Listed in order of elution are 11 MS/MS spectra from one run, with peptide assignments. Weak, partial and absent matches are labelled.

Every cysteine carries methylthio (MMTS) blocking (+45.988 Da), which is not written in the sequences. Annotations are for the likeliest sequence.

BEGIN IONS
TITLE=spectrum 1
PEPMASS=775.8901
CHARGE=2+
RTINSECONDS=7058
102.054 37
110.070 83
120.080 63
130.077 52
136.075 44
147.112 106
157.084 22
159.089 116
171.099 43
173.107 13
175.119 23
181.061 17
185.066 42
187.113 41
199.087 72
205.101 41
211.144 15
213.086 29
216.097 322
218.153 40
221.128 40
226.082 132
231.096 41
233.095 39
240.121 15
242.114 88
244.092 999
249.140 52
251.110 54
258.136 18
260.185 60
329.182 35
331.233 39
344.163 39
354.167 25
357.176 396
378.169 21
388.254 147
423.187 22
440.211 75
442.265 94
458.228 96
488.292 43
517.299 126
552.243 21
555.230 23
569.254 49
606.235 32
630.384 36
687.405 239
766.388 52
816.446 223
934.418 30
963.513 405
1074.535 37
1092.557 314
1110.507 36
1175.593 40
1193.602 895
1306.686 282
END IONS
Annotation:
y1 +K: 147.112
y3 +AL: 331.233
y4 +G: 388.254
y5 +E: 517.299
y6 +I: 630.384
y7 +G: 687.405
y8 +E: 816.446
y9 +F: 963.513
y10 +E: 1092.557
y11 +T: 1193.602
y12 +I: 1306.686
b2 +NE: 244.092
b3 +I: 357.176
b4 +T: 458.228
y10-H2O: 1074.535
y11-H2O: 1175.593
b2-H2O: 226.082
b4-H2O: 440.211
b5-H2O: 569.254
a2: 216.097
a3: 329.182
p-H2O^2: 766.388
int(TE-H2O): 213.086
int(TE): 231.096
imm(E): 102.054
imm(F): 120.080
Possible peptides:
1. NEITEFEGIEGALK via the M+1 peak: firm

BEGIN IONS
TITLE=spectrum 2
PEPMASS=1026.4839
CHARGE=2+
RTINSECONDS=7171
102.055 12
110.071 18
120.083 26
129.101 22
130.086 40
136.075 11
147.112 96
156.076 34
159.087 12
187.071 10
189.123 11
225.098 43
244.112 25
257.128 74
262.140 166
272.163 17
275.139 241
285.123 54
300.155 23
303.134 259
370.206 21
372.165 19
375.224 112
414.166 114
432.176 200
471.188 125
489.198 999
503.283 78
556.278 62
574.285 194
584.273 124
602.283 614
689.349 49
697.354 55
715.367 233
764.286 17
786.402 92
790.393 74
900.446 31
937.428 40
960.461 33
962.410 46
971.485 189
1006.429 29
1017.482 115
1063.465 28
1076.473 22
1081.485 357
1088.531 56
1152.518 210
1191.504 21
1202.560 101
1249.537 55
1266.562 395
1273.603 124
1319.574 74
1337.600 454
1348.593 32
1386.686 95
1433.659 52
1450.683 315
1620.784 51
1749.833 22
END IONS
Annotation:
y1 +K: 147.112
y2 +D: 262.140
y3 +I: 375.224
y4 +Q: 503.283
y6 +DA: 689.349
y7 +T: 790.393
y8 +M(ox): 937.428
y10 +GS: 1081.485
y11 +A: 1152.518
y12 +N: 1266.562
y13 +A: 1337.600
y14 +L: 1450.683
y16 +GL: 1620.784
y17 +E: 1749.833
b2 +(+26)-EF: 303.134
b3 +E: 432.176
b4 +G: 489.198
b5 +L: 602.283
b6 +L: 715.367
b7 +A: 786.402
b8 +N: 900.446
b9 +A: 971.485
y1-H2O: 129.101
y1-NH3: 130.086
y9-CH4SO: 960.461
y10-H2O: 1063.465
y12-CH4SO: 1202.560
y12-NH3: 1249.537
y13-CH4SO: 1273.603
y14-CH4SO: 1386.686
y14-NH3: 1433.659
b2-H2O: 285.123
b3-H2O: 414.166
b4-H2O: 471.188
b5-H2O: 584.273
b6-H2O: 697.354
a2: 275.139
a5: 574.285
p-H2O^2: 1017.482
int(EG): 187.071
int(EGL): 300.155
int(LANA): 370.206
imm(E): 102.055
Possible peptides:
1. (+26)-EFEGLLANAGSM(ox)TDAQIDK: fair

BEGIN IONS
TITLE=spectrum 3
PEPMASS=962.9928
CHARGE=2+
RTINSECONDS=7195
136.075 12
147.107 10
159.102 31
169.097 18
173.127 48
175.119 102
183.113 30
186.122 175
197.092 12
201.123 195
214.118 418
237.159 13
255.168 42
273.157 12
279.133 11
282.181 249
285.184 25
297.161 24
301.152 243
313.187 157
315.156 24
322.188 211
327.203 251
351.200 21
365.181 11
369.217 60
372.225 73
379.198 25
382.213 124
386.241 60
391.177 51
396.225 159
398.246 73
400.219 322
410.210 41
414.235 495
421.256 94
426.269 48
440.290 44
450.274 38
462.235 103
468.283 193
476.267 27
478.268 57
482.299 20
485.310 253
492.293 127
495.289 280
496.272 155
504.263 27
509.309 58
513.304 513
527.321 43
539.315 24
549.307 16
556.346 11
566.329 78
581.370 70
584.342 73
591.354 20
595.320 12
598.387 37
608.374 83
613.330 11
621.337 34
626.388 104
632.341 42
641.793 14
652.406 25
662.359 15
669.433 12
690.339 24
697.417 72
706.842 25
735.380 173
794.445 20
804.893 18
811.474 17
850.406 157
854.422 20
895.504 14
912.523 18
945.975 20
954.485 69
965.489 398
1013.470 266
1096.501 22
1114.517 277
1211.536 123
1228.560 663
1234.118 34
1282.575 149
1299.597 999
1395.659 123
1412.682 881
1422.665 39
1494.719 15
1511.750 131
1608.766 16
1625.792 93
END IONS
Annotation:
y1 +R: 175.119
y2 +F: 322.188
y3 +V: 421.256
y4 +A: 492.293
y5 +E: 621.337
y6 +N: 735.380
y7 +D: 850.406
y8 +Y: 1013.470
y9 +T: 1114.517
y10 +N: 1228.560
y11 +A: 1299.597
y12 +L: 1412.682
y12^2: 706.842
y13 +V: 1511.750
y14 +N: 1625.792
b2 +LS: 201.123
b4 +VN: 414.235
b5 +V: 513.304
b6 +L: 626.388
b8 +AN: 811.474
b9 +T: 912.523
y9-H2O: 1096.501
y10-NH3: 1211.536
y11-NH3: 1282.575
y11-NH3^2: 641.793
y12-NH3: 1395.659
y13-NH3: 1494.719
y14-NH3: 1608.766
y14-NH3^2: 804.893
y15-NH3^2: 854.422
b2-H2O: 183.113
b3-H2O: 282.181
b4-H2O: 396.225
b5-H2O: 495.289
b5-NH3: 496.272
b6-H2O: 608.374
b8-NH3: 794.445
a2: 173.127
a4: 386.241
a5: 485.310
p-NH3^2: 954.485
int(VN-CO): 186.122
int(VN): 214.118
int(SVN): 301.152
int(VNV): 313.187
int(NVL): 327.203
int(SVNV): 400.219
int(VNVL): 426.269
imm(Y): 136.075
Possible peptides:
1. LSVNVLANTYDNEAVFR: firm

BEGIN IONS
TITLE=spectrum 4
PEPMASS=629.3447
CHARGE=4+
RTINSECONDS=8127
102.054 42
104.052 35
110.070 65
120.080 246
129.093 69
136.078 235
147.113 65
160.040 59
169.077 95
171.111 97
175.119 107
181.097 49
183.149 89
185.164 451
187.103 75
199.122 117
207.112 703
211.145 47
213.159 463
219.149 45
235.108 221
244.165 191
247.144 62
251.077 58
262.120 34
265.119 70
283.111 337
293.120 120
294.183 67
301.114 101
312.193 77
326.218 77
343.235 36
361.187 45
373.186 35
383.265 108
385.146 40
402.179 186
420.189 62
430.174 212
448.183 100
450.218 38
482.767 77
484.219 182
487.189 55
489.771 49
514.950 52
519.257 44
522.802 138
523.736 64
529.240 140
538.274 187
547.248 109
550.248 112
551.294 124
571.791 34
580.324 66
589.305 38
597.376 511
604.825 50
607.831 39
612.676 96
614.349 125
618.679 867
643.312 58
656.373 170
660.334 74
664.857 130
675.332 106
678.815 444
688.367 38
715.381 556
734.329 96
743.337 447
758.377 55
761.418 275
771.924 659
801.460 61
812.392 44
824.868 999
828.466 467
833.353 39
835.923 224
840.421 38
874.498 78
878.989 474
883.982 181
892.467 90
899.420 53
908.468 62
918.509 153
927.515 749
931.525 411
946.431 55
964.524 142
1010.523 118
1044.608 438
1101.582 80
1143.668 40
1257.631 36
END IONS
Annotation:
y1 +R: 175.119
y8: 964.524
y8^2: 482.767
y9 +H: 1101.582
y9^2: 551.294
y10^2 +L: 607.831
y11^2 +N: 664.857
y12^2 +T: 715.381
y13^2 +I: 771.924
y13^3: 514.950
y14^2 +I: 828.466
y15^2 +T: 878.989
y16^2 +P: 927.515
y16^3: 618.679
y17^3 +L: 656.373
b3 +EGN: 301.114
b4 +F: 448.183
b5 +V: 547.248
b6 +L: 660.334
y16-H2O^2: 918.509
b4-H2O: 430.174
b5-H2O: 529.240
b6-NH3: 643.312
b8-H2O: 840.421
b16-H2O^2: 892.467
a1: 102.054
a4: 420.189
a5: 519.257
int(LPT-H2O): 294.183
int(LPT): 312.193
int(NFV): 361.187
imm(H): 110.070
imm(F): 120.080
Possible peptides:
1. EGNFVLPTIITNLHHDDPVILR via the M+1 peak: firm

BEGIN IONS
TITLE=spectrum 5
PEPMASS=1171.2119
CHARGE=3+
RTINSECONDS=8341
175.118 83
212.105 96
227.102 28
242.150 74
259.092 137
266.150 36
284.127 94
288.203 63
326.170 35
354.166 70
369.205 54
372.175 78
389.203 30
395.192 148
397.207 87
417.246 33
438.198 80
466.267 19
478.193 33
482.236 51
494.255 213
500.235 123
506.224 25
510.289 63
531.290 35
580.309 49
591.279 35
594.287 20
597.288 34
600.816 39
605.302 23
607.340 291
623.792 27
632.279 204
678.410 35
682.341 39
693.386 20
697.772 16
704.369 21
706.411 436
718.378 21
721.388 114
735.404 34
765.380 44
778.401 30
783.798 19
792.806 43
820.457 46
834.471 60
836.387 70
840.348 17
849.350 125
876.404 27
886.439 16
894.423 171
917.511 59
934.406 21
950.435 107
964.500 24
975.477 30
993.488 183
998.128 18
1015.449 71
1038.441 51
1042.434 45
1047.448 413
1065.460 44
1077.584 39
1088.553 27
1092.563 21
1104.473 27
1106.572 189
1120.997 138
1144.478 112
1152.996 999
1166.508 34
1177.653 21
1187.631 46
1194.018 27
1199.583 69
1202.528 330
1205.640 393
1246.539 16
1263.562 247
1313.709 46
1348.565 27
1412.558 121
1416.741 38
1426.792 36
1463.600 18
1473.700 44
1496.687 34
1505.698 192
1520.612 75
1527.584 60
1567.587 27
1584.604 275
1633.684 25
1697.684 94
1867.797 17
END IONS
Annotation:
y1 +R: 175.118
y2 +I: 288.203
y3 +E: 417.246
y4 +N: 531.290
y4^2: 266.150
y7 +GM(ox)T: 836.387
y8 +N: 950.435
y9 +D: 1065.460
y10 +T: 1166.508
y11 +P: 1263.562
y11^2: 632.279
y12 +C: 1412.558
y13 +D: 1527.584
y14 +G: 1584.604
y14^2: 792.806
y15 +I: 1697.684
y15^2: 849.350
y17 +GI: 1867.797
y17^2: 934.406
y19^2 +PE: 1047.448
y20^2 +N: 1104.473
y21^2 +P: 1152.996
y22^2 +V: 1202.528
y28^2: 1505.698
b2 +EE: 259.092
b3 +I: 372.175
b4 +Q: 500.235
b5 +P: 597.288
b7 +PA: 765.380
b8 +E: 894.423
b9 +V: 993.488
b10 +I: 1106.572
b11 +V: 1205.640
b13 +PN: 1416.741
y8-CH4SO: 886.439
y11-NH3: 1246.539
y12-CH4SO: 1348.565
y12-H2O^2: 697.772
y14-CH4SO: 1520.612
y14-NH3: 1567.587
y14-H2O^2: 783.798
y15-CH4SO: 1633.684
y15-H2O^2: 840.348
y19-CH4SO^2: 1015.449
y19-H2O^2: 1038.441
y21-CH4SO^2: 1120.997
y21-NH3^2: 1144.478
y22-NH3^2: 1194.018
y28-CH4SO^2: 1473.700
y28-H2O^2: 1496.687
b3-H2O: 354.166
b8-H2O: 876.404
b9-H2O: 975.477
b10-H2O: 1088.553
b11-H2O: 1187.631
int(PN): 212.105
int(PE): 227.102
int(IQ): 242.150
int(PPAE): 395.192
int(PAEV): 397.207
int(PNPE): 438.198
int(PAEVI): 510.289
int(PPAEVI): 607.340
Possible peptides:
1. EEIQPPAEVIVPNPEGIIGDCPTDNGM(ox)TNEIR via the M+2 peak: firm

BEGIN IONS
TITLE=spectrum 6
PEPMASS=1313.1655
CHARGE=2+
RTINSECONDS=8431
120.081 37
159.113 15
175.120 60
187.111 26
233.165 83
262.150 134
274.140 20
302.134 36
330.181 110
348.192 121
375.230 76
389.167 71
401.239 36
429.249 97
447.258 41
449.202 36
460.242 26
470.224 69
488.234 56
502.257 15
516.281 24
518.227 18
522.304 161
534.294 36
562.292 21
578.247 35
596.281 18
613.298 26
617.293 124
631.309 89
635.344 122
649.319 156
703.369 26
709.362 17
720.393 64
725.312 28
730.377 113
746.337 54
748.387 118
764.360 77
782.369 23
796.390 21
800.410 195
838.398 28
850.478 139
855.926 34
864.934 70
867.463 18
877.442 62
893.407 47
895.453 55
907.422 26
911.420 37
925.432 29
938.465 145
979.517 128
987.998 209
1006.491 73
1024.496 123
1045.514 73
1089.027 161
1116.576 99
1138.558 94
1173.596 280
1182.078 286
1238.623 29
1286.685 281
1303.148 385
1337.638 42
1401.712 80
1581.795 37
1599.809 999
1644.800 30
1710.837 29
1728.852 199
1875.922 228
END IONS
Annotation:
y1 +R: 175.120
y2 +S: 262.150
y4 +FI: 522.304
y7 +SQI: 850.478
y8 +E: 979.517
y9 +H: 1116.576
y10 +G: 1173.596
y11 +L: 1286.685
y12 +D: 1401.712
y14 +PT: 1599.809
y14^2: 800.410
y15 +E: 1728.852
y15^2: 864.934
y16 +F: 1875.922
y16^2: 938.465
y17^2 +V: 987.998
y18^2 +D: 1045.514
y19^2 +S: 1089.027
y20^2 +V: 1138.558
y21^2 +S: 1182.078
y22^2 +I: 1238.623
b3 +FIS: 348.192
b4 +V: 447.258
b5 +S: 534.294
b6 +D: 649.319
b7 +V: 748.387
b8 +F: 895.453
b9 +E: 1024.496
b12 +PTD: 1337.638
b15 +LGH: 1644.800
y14-H2O: 1581.795
y15-H2O: 1710.837
y15-H2O^2: 855.926
b3-H2O: 330.181
b4-H2O: 429.249
b5-H2O: 516.281
b6-H2O: 631.309
b7-H2O: 730.377
b8-H2O: 877.442
b9-H2O: 1006.491
a2: 233.165
a7: 720.393
a8: 867.463
p-H2O^2: 1303.148
int(SVS): 274.140
int(VSD): 302.134
int(SVSD): 389.167
int(SDVF): 449.202
imm(F): 120.081
Possible peptides:
1. FISVSDVFEPTDLGHESQIFISR via the M+2 peak: good

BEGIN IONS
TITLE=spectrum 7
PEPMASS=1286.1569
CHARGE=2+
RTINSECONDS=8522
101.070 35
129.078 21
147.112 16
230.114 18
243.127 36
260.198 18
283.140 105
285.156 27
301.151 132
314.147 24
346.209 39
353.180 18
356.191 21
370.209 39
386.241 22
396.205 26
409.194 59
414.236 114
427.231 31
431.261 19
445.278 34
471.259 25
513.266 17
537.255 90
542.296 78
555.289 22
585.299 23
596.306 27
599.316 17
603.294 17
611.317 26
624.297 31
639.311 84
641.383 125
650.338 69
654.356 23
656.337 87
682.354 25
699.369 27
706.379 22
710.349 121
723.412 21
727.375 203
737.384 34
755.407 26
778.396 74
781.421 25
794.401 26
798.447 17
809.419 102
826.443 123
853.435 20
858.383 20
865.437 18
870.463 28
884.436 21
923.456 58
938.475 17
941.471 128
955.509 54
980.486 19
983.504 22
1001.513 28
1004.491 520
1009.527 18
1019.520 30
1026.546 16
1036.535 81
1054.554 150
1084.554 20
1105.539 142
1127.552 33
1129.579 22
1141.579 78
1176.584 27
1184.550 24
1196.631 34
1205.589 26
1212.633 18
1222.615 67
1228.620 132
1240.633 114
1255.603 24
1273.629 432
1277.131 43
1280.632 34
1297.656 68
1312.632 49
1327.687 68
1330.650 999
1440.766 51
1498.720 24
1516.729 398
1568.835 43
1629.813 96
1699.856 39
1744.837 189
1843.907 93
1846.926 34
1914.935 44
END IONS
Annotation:
y1 +K: 147.112
y2 +L: 260.198
y3 +C: 409.194
y4 +Q: 537.255
y5 +L: 650.338
y6 +Q: 778.396
y8 +PE: 1004.491
y9 +T: 1105.539
y10 +A: 1176.584
y11 +P: 1273.629
y12 +G: 1330.650
y13 +W: 1516.729
y14 +L: 1629.813
y15 +D: 1744.837
y16 +V: 1843.907
y17 +A: 1914.935
b3 +ATQ: 301.151
b4 +L: 414.236
b5 +Q: 542.296
b6 +N: 656.337
b7 +A: 727.375
b8 +V: 826.443
b9 +D: 941.471
b10 +L: 1054.554
b11 +W: 1240.633
b12 +G: 1297.656
y12-H2O: 1312.632
y13-H2O: 1498.720
b3-H2O: 283.140
b6-NH3: 639.311
b7-NH3: 710.349
b8-NH3: 809.419
b9-H2O: 923.456
b10-H2O: 1036.535
b11-H2O: 1222.615
b12-NH3: 1280.632
a4: 386.241
a8: 798.447
a11: 1212.633
p-NH3^2: 1277.131
int(TQ): 230.114
int(NAV): 285.156
int(QNA): 314.147
int(LQN): 356.191
int(QLQ): 370.209
int(LQNA): 427.231
int(TQLQ): 471.259
int(PEQLQ): 596.306
int(PATPEQ): 624.297
imm(Q): 101.070
Possible peptides:
1. ATQLQNAVDLWGPATPEQLQCLK via the M+1 peak: good

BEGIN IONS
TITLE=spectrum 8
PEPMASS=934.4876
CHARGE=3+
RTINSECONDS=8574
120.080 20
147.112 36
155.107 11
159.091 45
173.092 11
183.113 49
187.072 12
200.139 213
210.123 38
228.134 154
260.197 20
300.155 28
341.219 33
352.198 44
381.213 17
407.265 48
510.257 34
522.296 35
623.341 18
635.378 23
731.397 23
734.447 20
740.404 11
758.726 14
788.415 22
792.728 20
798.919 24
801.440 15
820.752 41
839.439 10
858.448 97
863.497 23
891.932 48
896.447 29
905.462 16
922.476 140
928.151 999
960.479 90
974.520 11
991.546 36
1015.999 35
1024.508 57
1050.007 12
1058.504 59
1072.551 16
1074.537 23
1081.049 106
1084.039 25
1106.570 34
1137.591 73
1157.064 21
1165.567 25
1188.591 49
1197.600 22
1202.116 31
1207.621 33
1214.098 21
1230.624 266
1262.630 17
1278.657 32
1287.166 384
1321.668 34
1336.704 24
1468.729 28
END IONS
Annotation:
y1 +K: 147.112
y2 +L: 260.197
y3 +F: 407.265
y4 +D: 522.296
y5 +L: 635.378
y6 +V: 734.447
y7 +E: 863.497
y8 +Q: 991.546
y9 +D: 1106.570
y10 +T: 1207.621
y11 +N: 1321.668
y12 +F: 1468.729
y13^2 +K: 798.919
y16^2 +HAD: 960.479
y17^2 +Q: 1024.508
y18^2 +L: 1081.049
y19^2 +I: 1137.591
y20^2 +E: 1202.116
y21^2 +G: 1230.624
y21^3: 820.752
y22^2 +I: 1287.166
y22^3: 858.448
y23^2 +V: 1336.704
b2 +QV: 228.134
b3 +I: 341.219
b13^2: 740.404
b16^2 +NTD: 905.462
b21^2: 1197.600
y8-NH3: 974.520
y17-NH3^2: 1015.999
y22-NH3^2: 1278.657
b2-H2O: 210.123
b4-NH3: 381.213
b5-NH3: 510.257
b6-NH3: 623.341
b13-H2O^2: 731.397
b14-H2O^2: 788.415
b15-NH3^2: 839.439
b16-H2O^2: 896.447
b19-H2O^2: 1074.537
b21-H2O^2: 1188.591
b22-NH3^2: 1262.630
a2: 200.139
p-H2O^3: 928.151
int(GE): 187.072
int(IGE): 300.155
imm(F): 120.080
Possible peptides:
1. QVIGEILQHADKFNTDQEVLDFLK via the M+1 peak: firm

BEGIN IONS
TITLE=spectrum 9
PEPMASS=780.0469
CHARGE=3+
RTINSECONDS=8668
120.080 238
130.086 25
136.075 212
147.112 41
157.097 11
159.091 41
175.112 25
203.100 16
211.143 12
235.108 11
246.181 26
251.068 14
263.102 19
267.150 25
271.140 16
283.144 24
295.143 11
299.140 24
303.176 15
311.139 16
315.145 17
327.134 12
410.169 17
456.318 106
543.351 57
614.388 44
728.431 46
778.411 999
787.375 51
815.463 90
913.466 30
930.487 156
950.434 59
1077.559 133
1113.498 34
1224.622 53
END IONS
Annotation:
y1 +K: 147.112
y2 +V: 246.181
y4 +PL: 456.318
y5 +S: 543.351
y6 +A: 614.388
y7 +N: 728.431
y8 +S: 815.463
y9 +D: 930.487
y10 +F: 1077.559
y11 +F: 1224.622
b2 +TT: 203.100
b7: 787.375
b8 +Y: 950.434
b9 +Y: 1113.498
y1-NH3: 130.086
y9-NH3: 913.466
int(GV): 157.097
int(PL): 211.143
int(FD-CO): 235.108
int(FD): 263.102
int(FF-CO): 267.150
int(NGV): 271.140
int(YF-CO): 283.144
int(FF): 295.143
int(YY-CO): 299.140
int(YF): 311.139
int(WQ): 315.145
int(YY): 327.134
int(FFD): 410.169
imm(F): 120.080
imm(Y): 136.075
imm(W): 159.091
Possible peptides:
1. TTWQNGVYYFFDSNASPLVK via the M+1 peak: firm

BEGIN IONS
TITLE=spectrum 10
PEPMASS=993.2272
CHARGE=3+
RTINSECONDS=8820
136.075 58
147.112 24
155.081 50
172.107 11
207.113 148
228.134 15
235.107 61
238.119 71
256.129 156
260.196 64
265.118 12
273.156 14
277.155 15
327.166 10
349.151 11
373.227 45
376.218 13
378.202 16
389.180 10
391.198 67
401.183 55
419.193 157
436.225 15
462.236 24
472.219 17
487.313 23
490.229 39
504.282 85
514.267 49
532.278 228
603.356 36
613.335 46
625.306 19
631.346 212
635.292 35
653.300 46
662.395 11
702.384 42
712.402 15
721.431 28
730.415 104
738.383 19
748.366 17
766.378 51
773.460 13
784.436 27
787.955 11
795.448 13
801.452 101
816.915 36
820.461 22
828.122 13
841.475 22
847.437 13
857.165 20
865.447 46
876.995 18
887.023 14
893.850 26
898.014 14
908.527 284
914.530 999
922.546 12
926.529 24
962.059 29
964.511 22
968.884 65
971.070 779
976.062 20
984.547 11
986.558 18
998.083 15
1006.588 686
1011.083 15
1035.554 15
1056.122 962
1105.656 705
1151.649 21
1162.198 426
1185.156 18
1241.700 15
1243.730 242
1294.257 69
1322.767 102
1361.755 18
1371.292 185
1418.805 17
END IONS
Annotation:
y1 +K: 147.112
y2 +L: 260.196
y6: 721.431
y10: 1151.649
y13 +PGL: 1418.805
y14^2 +R: 787.955
y16^2 +VV: 887.023
y17^2 +A: 922.546
y18^2 +P: 971.070
y19^2 +A: 1006.588
y20^2 +V: 1056.122
y21^2 +V: 1105.656
y22^2 +L: 1162.198
y23^2 +Y: 1243.730
y24^2 +T: 1294.257
y25^2 +G: 1322.767
y26^2 +P: 1371.292
y26^3: 914.530
y27^3 +Y: 968.884
b2 +AY: 235.107
b4 +PG: 389.180
b5 +T: 490.229
b6 +Y: 653.300
b7 +L: 766.378
b8 +V: 865.447
b9 +V: 964.511
b10 +A: 1035.554
y18-H2O^2: 962.059
y19-NH3^2: 998.083
b5-H2O: 472.219
b7-H2O: 748.366
b8-H2O: 847.437
a2: 207.113
a5: 462.236
a7: 738.383
p-H2O^3: 986.558
int(PG): 155.081
int(NI): 228.134
int(PGT-H2O): 238.119
int(PGT): 256.129
int(TY): 265.118
int(YL): 277.155
int(SFN): 349.151
int(TYL): 378.202
int(YPGT): 419.193
int(PGTYL): 532.278
int(PGTYLV): 631.346
imm(Y): 136.075
Possible peptides:
1. AYPGTYLVVAPAVVRPGLPYAVSFNILK via the M+2 peak: firm

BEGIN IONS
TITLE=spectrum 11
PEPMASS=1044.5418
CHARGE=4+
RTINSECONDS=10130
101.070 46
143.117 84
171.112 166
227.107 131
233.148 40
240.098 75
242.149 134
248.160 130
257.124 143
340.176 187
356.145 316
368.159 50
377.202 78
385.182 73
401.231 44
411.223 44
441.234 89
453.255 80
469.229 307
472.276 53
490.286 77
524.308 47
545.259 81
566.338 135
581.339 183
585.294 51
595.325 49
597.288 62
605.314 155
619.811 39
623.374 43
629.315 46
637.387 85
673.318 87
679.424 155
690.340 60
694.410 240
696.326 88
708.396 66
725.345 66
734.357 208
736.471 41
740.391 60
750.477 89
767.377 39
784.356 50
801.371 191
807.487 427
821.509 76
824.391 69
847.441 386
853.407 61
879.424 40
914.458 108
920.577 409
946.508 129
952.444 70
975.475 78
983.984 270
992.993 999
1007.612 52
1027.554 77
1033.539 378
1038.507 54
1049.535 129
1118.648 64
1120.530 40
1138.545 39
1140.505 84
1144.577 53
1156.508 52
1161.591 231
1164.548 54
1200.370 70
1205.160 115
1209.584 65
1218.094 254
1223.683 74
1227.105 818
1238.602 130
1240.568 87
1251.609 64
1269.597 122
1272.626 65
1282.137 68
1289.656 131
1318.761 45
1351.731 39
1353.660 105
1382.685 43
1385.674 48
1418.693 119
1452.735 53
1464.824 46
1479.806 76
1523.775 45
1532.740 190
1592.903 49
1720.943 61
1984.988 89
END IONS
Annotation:
y2 +TK: 248.160
y3 +E: 377.202
y4 +L: 490.286
y5 +D: 605.314
y6 +E: 734.357
y7 +L: 847.441
y8 +V: 946.508
y9 +S: 1033.539
y10 +Q: 1161.591
y11 +Q: 1289.656
y12 +E: 1418.693
y13 +N: 1532.740
y17: 1984.988
y17^2: 992.993
y18^2 +I: 1049.535
y21^2 +PEE: 1227.105
b2 +AV: 171.112
b3 +A: 242.149
b7: 694.410
b9 +LI: 920.577
b10 +S: 1007.612
b12 +ES: 1223.683
b14 +LQ: 1464.824
b16 +QQ: 1720.943
y4-H2O: 472.276
y10-NH3: 1144.577
y11-NH3: 1272.626
y17-H2O^2: 983.984
y21-H2O^2: 1218.094
y22-H2O^2: 1282.137
b11-H2O: 1118.648
b13-H2O: 1318.761
a2: 143.117
int(QQ): 257.124
int(PEE): 356.145
int(QQQ): 385.182
int(APEI): 411.223
int(PEEI): 469.229
int(PQNLNE): 696.326
imm(Q): 101.070
Possible peptides:
1. AVAPEILLISESLQQQPEEIPQNLNEQQSVLEDLETK via the M+2 peak: firm

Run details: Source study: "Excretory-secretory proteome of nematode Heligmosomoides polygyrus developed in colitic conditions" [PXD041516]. In terms of species, the sample is from Heligmosomoides polygyrus bakeri. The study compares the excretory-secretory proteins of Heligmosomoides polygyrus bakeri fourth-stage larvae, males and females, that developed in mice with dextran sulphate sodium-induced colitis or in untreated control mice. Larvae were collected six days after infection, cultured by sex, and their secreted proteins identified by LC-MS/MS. Sample details: material: excretory-secretory products; time: L4 stage (6 days post infection). Proteins were proteolysed with trypsin. Spectrometer: LTQ Orbitrap Elite.